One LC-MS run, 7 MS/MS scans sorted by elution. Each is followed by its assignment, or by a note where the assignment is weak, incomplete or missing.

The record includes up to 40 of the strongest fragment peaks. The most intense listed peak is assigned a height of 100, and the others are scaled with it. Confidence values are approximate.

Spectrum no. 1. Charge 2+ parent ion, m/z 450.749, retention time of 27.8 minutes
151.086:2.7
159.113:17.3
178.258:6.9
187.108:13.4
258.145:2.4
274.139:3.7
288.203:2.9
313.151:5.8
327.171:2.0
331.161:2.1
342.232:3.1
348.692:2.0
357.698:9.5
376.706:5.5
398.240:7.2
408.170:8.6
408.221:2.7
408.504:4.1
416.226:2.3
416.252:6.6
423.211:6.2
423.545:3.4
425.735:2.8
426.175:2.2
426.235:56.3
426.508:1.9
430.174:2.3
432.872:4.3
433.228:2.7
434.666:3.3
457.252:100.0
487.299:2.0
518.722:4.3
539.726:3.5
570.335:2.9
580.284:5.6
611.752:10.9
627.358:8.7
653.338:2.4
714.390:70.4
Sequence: SVSGIPNAR [very high, 99%]
Protein match: Centrosomal protein of 95 kDa (CEP95, Q96GE4)
Order not shown by the fragments: S1-V2, P6-R9
Peak assignments:
151.086:2.7 [?]
159.113:17.3 [a_2]
178.258:6.9 [?]
187.108:13.4 [b_2]
258.145:2.4 [internal-SGI]
274.139:3.7 [b_3]
288.203:2.9 [?]
313.151:5.8 [b_4-H2O]
327.171:2.0 [?]
331.161:2.1 [b_4]
342.232:3.1 [?]
348.692:2.0 [y_7-H2O(2+)]
357.698:9.5 [y_7(2+)]
376.706:5.5 [?]
398.240:7.2 [?]
408.170:8.6 [?]
408.221:2.7 [?]
408.504:4.1 [?]
416.226:2.3 [?]
416.252:6.6 [?]
423.211:6.2 [?]
423.545:3.4 [?]
425.735:2.8 [?]
426.175:2.2 [?]
426.235:56.3 [b_5-H2O]
426.508:1.9 [?]
430.174:2.3 [?]
432.872:4.3 [?]
433.228:2.7 [?]
434.666:3.3 [?]
457.252:100.0 [y_4]
487.299:2.0 [?]
518.722:4.3 [?]
539.726:3.5 [?]
570.335:2.9 [y_5]
580.284:5.6 [?]
611.752:10.9 [?]
627.358:8.7 [y_6]
653.338:2.4 [?]
714.390:70.4 [y_7]

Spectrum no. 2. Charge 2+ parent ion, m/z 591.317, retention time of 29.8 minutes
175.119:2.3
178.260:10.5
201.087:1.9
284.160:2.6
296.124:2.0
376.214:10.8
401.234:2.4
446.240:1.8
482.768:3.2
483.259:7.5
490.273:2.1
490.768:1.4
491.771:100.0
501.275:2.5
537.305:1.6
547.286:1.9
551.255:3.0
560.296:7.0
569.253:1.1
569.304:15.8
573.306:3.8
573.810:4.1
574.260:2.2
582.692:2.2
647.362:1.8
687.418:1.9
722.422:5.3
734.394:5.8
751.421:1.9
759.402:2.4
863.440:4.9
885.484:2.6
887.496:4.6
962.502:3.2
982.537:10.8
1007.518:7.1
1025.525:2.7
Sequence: TTVESSFVRR [high, 90%]
Protein match: Smoothelin (SMTN, P53814)
Order not shown by the fragments: V3-E4, S5-R9
Peak assignments:
175.119:2.3 [y_1]
178.260:10.5 [?]
201.087:1.9 [?]
284.160:2.6 [b_3-H2O]
296.124:2.0 [?]
376.214:10.8 [y_6(2+)]
401.234:2.4 [?]
446.240:1.8 [?]
482.768:3.2 [?]
483.259:7.5 [?]
490.273:2.1 [y_8(2+)]
490.768:1.4 [?]
491.771:100.0 [?]
501.275:2.5 [?]
537.305:1.6 [?]
547.286:1.9 [?]
551.255:3.0 [?]
560.296:7.0 [?]
569.253:1.1 [?]
569.304:15.8 [?]
573.306:3.8 [?]
573.810:4.1 [?]
574.260:2.2 [?]
582.692:2.2 [?]
647.362:1.8 [y_5-NH3]
687.418:1.9 [?]
722.422:5.3 [?]
734.394:5.8 [y_6-NH3]
751.421:1.9 [y_6]
759.402:2.4 [?]
863.440:4.9 [y_7-NH3]
885.484:2.6 [?]
887.496:4.6 [?]
962.502:3.2 [y_8-NH3]
982.537:10.8 [?]
1007.518:7.1 [b_9]
1025.525:2.7 [?]

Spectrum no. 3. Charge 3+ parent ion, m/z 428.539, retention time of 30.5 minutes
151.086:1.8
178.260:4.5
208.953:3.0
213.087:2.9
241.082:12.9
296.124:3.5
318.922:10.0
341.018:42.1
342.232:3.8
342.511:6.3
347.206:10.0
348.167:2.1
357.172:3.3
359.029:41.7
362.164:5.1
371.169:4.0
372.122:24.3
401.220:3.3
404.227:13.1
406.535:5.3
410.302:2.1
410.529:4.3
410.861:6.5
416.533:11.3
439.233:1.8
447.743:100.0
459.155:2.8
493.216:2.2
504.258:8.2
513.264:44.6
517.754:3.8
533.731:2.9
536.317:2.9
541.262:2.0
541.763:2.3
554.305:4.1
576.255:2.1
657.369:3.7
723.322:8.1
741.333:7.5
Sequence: EEMSNLRNKY [high, 90%]
Protein match: Desmoplakin (DSP, P15924)
Order not shown by the fragments: L6-Y10
Peak assignments:
151.086:1.8 [?]
178.260:4.5 [?]
208.953:3.0 [?]
213.087:2.9 [?]
241.082:12.9 [b_2-H2O]
296.124:3.5 [?]
318.922:10.0 [?]
341.018:42.1 [?]
342.232:3.8 [?]
342.511:6.3 [y_8(3+)]
347.206:10.0 [y_5(2+)]
348.167:2.1 [?]
357.172:3.3 [?]
359.029:41.7 [?]
362.164:5.1 [?]
371.169:4.0 [?]
372.122:24.3 [b_3-H2O]
401.220:3.3 [?]
404.227:13.1 [y_6(2+)]
406.535:5.3 [?]
410.302:2.1 [?]
410.529:4.3 [?]
410.861:6.5 [?]
416.533:11.3 [?]
439.233:1.8 [y_7-NH3(2+)]
447.743:100.0 [y_7(2+)]
459.155:2.8 [b_4-H2O]
493.216:2.2 [?]
504.258:8.2 [y_8-H2O(2+)]
513.264:44.6 [y_8(2+)]
517.754:3.8 [?]
533.731:2.9 [?]
536.317:2.9 [?]
541.262:2.0 [?]
541.763:2.3 [?]
554.305:4.1 [?]
576.255:2.1 [?]
657.369:3.7 [?]
723.322:8.1 [?]
741.333:7.5 [?]

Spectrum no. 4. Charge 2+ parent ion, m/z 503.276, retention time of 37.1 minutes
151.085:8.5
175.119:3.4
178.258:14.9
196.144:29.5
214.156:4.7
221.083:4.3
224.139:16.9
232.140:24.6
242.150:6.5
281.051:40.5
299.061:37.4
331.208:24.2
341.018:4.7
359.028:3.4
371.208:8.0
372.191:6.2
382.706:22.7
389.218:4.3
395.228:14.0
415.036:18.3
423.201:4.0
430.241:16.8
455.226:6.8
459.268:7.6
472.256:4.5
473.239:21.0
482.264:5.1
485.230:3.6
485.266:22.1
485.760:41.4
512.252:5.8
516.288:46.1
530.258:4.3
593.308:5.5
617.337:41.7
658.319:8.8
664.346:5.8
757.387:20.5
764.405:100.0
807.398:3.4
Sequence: EVIAVATM[Oxidation]R [moderate, 80%]
Peak assignments:
151.085:8.5 [?]
175.119:3.4 [y_1]
178.258:14.9 [?]
196.144:29.5 [?]
214.156:4.7 [?]
221.083:4.3 [?]
224.139:16.9 [?]
232.140:24.6 [?]
242.150:6.5 [?]
281.051:40.5 [?]
299.061:37.4 [?]
331.208:24.2 [?]
341.018:4.7 [?]
359.028:3.4 [?]
371.208:8.0 [?]
372.191:6.2 [?]
382.706:22.7 [?]
389.218:4.3 [y_7(2+)]
395.228:14.0 [b_4-H2O]
415.036:18.3 [?]
423.201:4.0 [y_3]
430.241:16.8 [y_8-NH3(2+)]
455.226:6.8 [?]
459.268:7.6 [?]
472.256:4.5 [?]
473.239:21.0 [?]
482.264:5.1 [?]
485.230:3.6 [?]
485.266:22.1 [?]
485.760:41.4 [?]
512.252:5.8 [?]
516.288:46.1 [?]
530.258:4.3 [?]
593.308:5.5 [y_5]
617.337:41.7 [?]
658.319:8.8 [?]
664.346:5.8 [y_6]
757.387:20.5 [?]
764.405:100.0 [?]
807.398:3.4 [?]

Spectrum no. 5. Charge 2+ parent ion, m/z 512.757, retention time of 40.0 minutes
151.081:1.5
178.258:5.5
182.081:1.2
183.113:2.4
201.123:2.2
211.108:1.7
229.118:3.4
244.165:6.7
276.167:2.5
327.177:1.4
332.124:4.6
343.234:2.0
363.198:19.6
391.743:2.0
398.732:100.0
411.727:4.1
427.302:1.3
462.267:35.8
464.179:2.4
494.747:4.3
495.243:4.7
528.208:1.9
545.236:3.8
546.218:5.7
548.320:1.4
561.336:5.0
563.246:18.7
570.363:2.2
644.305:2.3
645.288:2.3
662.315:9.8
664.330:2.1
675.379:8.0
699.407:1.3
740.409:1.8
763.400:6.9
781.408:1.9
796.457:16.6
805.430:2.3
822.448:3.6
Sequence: DSFNVVSTR [very high, 99%]
Protein match: Calpain-15 (CAPN15, O75808)
Order not shown by the fragments: D1-S2, T8-R9
Peak assignments:
151.081:1.5 [?]
178.258:5.5 [?]
182.081:1.2 [?]
183.113:2.4 [?]
201.123:2.2 [?]
211.108:1.7 [?]
229.118:3.4 [?]
244.165:6.7 [?]
276.167:2.5 [y_2]
327.177:1.4 [?]
332.124:4.6 [b_3-H2O]
343.234:2.0 [?]
363.198:19.6 [y_3]
391.743:2.0 [?]
398.732:100.0 [?]
411.727:4.1 [y_7(2+)]
427.302:1.3 [?]
462.267:35.8 [y_4]
464.179:2.4 [b_4]
494.747:4.3 [?]
495.243:4.7 [?]
528.208:1.9 [?]
545.236:3.8 [b_5-H2O]
546.218:5.7 [b_5-NH3]
548.320:1.4 [?]
561.336:5.0 [y_5]
563.246:18.7 [b_5]
570.363:2.2 [?]
644.305:2.3 [b_6-H2O]
645.288:2.3 [b_6-NH3]
662.315:9.8 [b_6]
664.330:2.1 [?]
675.379:8.0 [y_6]
699.407:1.3 [?]
740.409:1.8 [?]
763.400:6.9 [?]
781.408:1.9 [?]
796.457:16.6 [?]
805.430:2.3 [?]
822.448:3.6 [y_7]

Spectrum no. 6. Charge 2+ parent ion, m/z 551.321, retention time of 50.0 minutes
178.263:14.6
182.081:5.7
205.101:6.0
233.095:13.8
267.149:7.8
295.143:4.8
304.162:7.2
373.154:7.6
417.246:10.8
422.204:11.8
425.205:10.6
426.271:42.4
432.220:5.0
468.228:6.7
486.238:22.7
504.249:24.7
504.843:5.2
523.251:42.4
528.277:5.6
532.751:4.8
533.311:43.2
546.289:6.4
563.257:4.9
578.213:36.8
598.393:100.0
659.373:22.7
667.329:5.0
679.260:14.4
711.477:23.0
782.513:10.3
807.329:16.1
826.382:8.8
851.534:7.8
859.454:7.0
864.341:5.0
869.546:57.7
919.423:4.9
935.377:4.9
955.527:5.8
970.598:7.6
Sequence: MTSALPIIQK [very high, 99%]
Protein match: Perilipin-2 (PLIN2, Q99541)
Order not shown by the fragments: P6-Q9
Peak assignments:
178.263:14.6 [?]
182.081:5.7 [?]
205.101:6.0 [a_2]
233.095:13.8 [b_2]
267.149:7.8 [?]
295.143:4.8 [?]
304.162:7.2 [?]
373.154:7.6 [b_4-H2O]
417.246:10.8 [?]
422.204:11.8 [?]
425.205:10.6 [?]
426.271:42.4 [y_8-H2O(2+)]
432.220:5.0 [?]
468.228:6.7 [?]
486.238:22.7 [b_5-H2O]
504.249:24.7 [b_5]
504.843:5.2 [?]
523.251:42.4 [?]
528.277:5.6 [?]
532.751:4.8 [?]
533.311:43.2 [?]
546.289:6.4 [?]
563.257:4.9 [?]
578.213:36.8 [?]
598.393:100.0 [y_5]
659.373:22.7 [?]
667.329:5.0 [?]
679.260:14.4 [?]
711.477:23.0 [y_6]
782.513:10.3 [y_7]
807.329:16.1 [?]
826.382:8.8 [?]
851.534:7.8 [y_8-H2O]
859.454:7.0 [?]
864.341:5.0 [?]
869.546:57.7 [y_8]
919.423:4.9 [?]
935.377:4.9 [?]
955.527:5.8 [b_9]
970.598:7.6 [y_9]

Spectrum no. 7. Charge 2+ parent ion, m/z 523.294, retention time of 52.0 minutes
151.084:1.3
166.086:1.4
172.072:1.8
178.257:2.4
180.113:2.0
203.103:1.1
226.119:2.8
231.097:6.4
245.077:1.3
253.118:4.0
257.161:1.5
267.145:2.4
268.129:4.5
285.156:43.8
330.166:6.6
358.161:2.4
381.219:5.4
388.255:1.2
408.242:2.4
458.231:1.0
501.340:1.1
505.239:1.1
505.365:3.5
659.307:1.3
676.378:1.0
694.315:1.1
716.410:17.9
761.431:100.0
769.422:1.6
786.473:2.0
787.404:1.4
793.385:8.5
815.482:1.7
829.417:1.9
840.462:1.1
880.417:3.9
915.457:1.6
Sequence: NGIPFTIQR [high, 90%]
Protein match: Serine/threonine-protein phosphatase 4 regulatory subunit 2 (PPP4R2, Q9NY27)
Order not shown by the fragments: N1-G2, P4-R9
Peak assignments:
151.084:1.3 [?]
166.086:1.4 [?]
172.072:1.8 [b_2]
178.257:2.4 [?]
180.113:2.0 [?]
203.103:1.1 [?]
226.119:2.8 [?]
231.097:6.4 [?]
245.077:1.3 [?]
253.118:4.0 [?]
257.161:1.5 [a_3]
267.145:2.4 [b_3-H2O]
268.129:4.5 [b_3-NH3]
285.156:43.8 [b_3]
330.166:6.6 [?]
358.161:2.4 [?]
381.219:5.4 [y_6(2+)]
388.255:1.2 [?]
408.242:2.4 [?]
458.231:1.0 [?]
501.340:1.1 [?]
505.239:1.1 [?]
505.365:3.5 [?]
659.307:1.3 [?]
676.378:1.0 [?]
694.315:1.1 [?]
716.410:17.9 [?]
761.431:100.0 [y_6]
769.422:1.6 [?]
786.473:2.0 [?]
787.404:1.4 [?]
793.385:8.5 [?]
815.482:1.7 [?]
829.417:1.9 [?]
840.462:1.1 [?]
880.417:3.9 [?]
915.457:1.6 [?]

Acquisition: The biological source of the sample is Homo sapiens. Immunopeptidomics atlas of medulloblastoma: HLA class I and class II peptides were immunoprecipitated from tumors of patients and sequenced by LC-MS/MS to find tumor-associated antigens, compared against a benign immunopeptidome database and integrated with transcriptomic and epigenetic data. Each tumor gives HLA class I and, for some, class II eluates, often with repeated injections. Experimental condition: material: brain tumor tissue; clinical group: medulloblastoma; extract: HLA class I immunoprecipitation (W6/32). The workflow contained no protease digestion step. Setup: Orbitrap Fusion Lumos, CID.